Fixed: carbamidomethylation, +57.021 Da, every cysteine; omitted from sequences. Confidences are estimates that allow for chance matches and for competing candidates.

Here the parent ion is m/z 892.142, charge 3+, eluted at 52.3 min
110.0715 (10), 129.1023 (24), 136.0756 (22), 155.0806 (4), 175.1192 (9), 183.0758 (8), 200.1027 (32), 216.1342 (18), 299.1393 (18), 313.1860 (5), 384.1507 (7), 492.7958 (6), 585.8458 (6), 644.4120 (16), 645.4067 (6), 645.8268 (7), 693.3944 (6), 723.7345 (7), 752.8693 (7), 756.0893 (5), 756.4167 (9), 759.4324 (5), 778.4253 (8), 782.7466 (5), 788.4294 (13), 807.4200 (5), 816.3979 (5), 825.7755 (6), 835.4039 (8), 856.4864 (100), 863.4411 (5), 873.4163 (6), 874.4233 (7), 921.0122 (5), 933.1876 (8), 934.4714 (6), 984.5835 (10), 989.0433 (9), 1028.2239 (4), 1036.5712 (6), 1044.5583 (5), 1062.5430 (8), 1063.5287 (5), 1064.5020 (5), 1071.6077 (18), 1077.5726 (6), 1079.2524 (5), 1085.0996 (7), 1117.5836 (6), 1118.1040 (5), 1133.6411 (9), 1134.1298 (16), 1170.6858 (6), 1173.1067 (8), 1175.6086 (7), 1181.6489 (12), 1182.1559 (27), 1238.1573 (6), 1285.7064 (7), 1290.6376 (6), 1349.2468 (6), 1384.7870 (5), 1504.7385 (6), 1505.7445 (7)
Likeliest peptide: AQIQEQHVQIDVDVSKPDLTAALR
Estimated probability: 0.99
PTMs: none | Elemental formula: C115H192N34O39 | Bonds covered: 17 of 23 | Residues whose order the peaks leave open: A1-Q2, E5-Q6, L19-L23
Annotated peaks: H immonium 110.0715; y1+ 175.1192; b2-NH3+ 183.0758; b2+ 200.1027; SK internal 216.1342; b3+ 313.1860; y9++ 492.7958; y11++ 585.8458; y6+ 644.4120; b11++ 645.8268; b13++ 752.8693; y7+ 759.4324; y22+++ 825.7755; b7+ 835.4039; y8+ 856.4864; b8+ 934.4714; y9+ 984.5835; y18++ 989.0433; y19-NH3++ 1044.5583; b9+ 1062.5430; b19-H2O++ 1063.5287; y10+ 1071.6077; y20++ 1117.5836; y11+ 1170.6858; y21-NH3++ 1173.1067; b10+ 1175.6086; y22++ 1238.1573; y12+ 1285.7064; b11+ 1290.6376; y13+ 1384.7870; b13+ 1504.7385; b13+ M+1 1505.7445

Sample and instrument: Sample species: Homo sapiens. Fragmented using HCD.